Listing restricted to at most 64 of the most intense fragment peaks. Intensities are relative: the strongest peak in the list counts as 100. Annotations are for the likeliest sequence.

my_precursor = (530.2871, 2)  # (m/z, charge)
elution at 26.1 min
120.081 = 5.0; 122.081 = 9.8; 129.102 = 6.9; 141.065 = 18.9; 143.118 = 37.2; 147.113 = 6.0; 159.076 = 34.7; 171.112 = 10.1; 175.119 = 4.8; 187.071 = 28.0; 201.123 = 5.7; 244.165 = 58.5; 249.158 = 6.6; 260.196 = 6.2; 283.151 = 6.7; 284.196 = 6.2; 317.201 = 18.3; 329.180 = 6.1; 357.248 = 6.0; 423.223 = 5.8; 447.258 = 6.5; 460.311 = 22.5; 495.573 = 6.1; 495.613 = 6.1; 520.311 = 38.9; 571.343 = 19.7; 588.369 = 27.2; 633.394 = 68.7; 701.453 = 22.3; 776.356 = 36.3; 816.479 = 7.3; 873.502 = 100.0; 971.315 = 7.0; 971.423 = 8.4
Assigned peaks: 147.113 is y1, 260.196 is y2, 460.311 is y4, 588.369 is y5, 701.453 is y6, 816.479 is y7, 873.502 is y8, 187.071 is b2, 129.102 is y1-H2O, 571.343 is y5-NH3, 159.076 is a2, 201.123 is int(SL), 329.180 is int(IQS)
Putative IDs:
1. GEGDIQSLLK (confidence 99%)
Modifications: none
Formula: C45H78N12O17
Monoisotopic mass: 1058.5608 Da
Mass error: -1.1 ppm
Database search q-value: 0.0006
Measured neutral mass: 1058.560 Da

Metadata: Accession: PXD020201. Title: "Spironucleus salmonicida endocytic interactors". Material from Spironucleus salmonicida was analysed. Protease used: trypsin. Data were collected on Orbitrap Fusion Lumos.